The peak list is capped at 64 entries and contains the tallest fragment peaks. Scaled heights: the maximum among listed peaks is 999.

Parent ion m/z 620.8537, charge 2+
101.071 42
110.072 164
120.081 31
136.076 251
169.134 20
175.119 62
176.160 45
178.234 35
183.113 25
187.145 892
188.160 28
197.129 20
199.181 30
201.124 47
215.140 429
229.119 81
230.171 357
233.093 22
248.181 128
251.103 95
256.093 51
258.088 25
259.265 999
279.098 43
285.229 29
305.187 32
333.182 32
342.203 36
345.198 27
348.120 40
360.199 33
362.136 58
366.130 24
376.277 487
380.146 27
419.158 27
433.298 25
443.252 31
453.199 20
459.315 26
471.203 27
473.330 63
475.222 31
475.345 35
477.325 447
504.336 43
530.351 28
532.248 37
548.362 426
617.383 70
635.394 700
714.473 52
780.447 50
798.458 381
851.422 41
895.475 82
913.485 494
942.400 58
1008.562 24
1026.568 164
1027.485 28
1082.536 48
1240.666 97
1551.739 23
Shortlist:
  TLIDYSATK[TMT6plex] | 99%
Modified residues: a TMT 6/10/11-plex tag on K9
Molecular formula: C53[13C]4H94N11[15N]O18
Intensity explained: 69%
Bonds covered: 7 of 8
Source protein: Uncharacterized oxidoreductase YhxC (yhxC, P40397)
Observed mass: 1239.693 Da
Stretches of unproven order: T1-L2
Explained peaks:
imm(Y): 136.076
a2: 187.145
b2-H2O: 197.129
internal ID-CO: 201.124
b2: 215.140
internal ID: 229.119
intact tag: 230.171
internal YS-H2O: 233.093
internal YS: 251.103
internal DY: 279.098
internal LID: 342.203
internal DYS-H2O: 348.120
internal DYS: 366.130
y1: 376.277
b4: 443.252
y2-H2O: 459.315
y2: 477.325
y3-H2O: 530.351
y3: 548.362
y4-H2O: 617.383
y4: 635.394
y5-H2O: 780.447
y5: 798.458
y6-H2O: 895.475
y6: 913.485
y7-H2O: 1008.562
y7: 1026.568

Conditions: Sample: Bacillus subtilis PY79. Conditions of this sample: strain: PY79; material: mature spores; extract: high pH reversed-phase peptide fraction; fraction: 2. The sample was digested using trypsin. Recorded on Orbitrap Fusion.